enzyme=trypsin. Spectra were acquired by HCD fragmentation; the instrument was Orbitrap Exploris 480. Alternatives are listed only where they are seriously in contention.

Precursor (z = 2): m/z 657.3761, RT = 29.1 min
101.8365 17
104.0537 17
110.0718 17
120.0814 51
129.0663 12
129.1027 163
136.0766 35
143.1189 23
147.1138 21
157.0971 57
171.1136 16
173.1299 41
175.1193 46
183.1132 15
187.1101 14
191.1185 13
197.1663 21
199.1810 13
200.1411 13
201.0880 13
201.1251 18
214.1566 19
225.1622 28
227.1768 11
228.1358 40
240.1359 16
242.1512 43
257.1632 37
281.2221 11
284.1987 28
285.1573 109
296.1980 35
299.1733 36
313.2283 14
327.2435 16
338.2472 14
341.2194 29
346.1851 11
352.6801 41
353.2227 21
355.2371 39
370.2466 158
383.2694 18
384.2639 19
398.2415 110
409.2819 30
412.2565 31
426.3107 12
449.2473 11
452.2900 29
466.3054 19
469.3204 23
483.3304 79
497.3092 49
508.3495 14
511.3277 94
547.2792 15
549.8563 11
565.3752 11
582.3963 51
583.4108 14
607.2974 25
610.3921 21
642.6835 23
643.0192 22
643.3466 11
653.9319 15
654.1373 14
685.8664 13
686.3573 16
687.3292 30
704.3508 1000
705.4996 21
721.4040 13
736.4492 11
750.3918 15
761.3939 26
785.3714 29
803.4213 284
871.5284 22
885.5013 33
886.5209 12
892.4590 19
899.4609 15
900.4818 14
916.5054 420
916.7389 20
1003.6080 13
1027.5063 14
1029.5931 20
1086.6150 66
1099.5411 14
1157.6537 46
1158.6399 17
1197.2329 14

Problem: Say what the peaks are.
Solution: 120.0814: imm. F | 129.0663: internal-AG | 129.1027: a2 | 143.1189: internal-VA-CO | 157.0971: b2 | 171.1136: internal-VA | 175.1193: y1 | 199.1810: internal-IL-CO | 200.1411: a3 | 227.1768: internal-IL | 228.1358: b3 | 242.1512: internal-AGI | 257.1632: a4 | 284.1987: internal-GIL | 285.1573: b4 | 341.2194: internal-VAGI | 346.1851: y3 | 352.6801: y7 2+ | 355.2371: internal-AGIL | 370.2466: a5 | 383.2694: internal-GILV | 398.2415: b5 | 483.3304: a6 | 511.3277: b6 | 582.3963: a7 | 607.2974: y6 | 610.3921: b7 | 687.3292: y7-NH3 | 704.3508: y7 | 803.4213: y8 | 916.5054: y9 | 1029.5931: y10 | 1086.6150: y11 | 1157.6537: y12

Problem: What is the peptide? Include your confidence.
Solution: GVAGILVPGGFGNR 99%